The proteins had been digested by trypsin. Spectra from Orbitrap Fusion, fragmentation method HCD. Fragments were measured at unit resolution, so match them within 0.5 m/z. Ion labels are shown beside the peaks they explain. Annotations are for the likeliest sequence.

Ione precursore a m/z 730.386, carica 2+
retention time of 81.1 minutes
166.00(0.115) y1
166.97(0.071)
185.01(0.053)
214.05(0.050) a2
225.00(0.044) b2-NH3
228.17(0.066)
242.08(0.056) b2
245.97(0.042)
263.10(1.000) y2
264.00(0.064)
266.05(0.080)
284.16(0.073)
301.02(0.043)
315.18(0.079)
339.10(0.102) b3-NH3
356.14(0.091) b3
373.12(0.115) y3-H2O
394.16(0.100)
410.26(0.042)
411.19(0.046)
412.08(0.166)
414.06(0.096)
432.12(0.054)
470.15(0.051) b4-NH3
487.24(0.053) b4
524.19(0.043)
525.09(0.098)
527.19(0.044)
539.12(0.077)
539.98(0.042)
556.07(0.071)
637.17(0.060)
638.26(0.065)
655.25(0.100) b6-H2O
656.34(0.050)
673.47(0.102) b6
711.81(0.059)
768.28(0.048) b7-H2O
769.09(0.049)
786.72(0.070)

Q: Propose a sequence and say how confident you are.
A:
1. QINMSVLPSVQPF (0.98)